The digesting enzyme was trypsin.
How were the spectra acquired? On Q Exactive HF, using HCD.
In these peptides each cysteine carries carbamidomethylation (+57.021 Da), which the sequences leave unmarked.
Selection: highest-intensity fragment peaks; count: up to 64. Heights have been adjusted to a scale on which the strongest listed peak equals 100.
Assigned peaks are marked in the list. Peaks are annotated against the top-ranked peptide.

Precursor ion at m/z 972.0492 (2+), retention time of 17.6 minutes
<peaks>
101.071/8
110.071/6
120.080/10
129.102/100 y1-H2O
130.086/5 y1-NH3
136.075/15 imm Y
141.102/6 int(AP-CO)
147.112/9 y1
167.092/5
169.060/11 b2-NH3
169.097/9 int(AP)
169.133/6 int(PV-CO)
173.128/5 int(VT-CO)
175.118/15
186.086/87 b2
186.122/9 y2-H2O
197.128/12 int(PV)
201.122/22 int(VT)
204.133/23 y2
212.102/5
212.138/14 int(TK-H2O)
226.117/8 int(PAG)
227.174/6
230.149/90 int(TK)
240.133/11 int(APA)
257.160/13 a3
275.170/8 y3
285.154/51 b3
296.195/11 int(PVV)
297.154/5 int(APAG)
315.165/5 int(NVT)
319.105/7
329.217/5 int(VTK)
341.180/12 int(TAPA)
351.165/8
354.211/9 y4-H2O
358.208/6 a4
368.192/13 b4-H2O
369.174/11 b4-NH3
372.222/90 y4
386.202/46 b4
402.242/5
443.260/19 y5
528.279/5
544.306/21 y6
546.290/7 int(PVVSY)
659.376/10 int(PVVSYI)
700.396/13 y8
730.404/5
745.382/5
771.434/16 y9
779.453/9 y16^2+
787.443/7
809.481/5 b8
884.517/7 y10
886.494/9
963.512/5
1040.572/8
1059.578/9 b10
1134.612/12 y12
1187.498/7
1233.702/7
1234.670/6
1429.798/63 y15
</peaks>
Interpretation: ANVTKPVVSYIAGVTAPAGK (0.99)
Mods: none; Calculated monoisotopic mass: 1942.0888 Da; Precursor mass error: -2.5 ppm; Explained intensity: 87%; Bonds covered: 14 of 19; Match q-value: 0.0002; Neutral mass: 1942.084 Da; Order not fixed by the main ion series: A1-N2, P6-V8, S9-Y10, G13-V14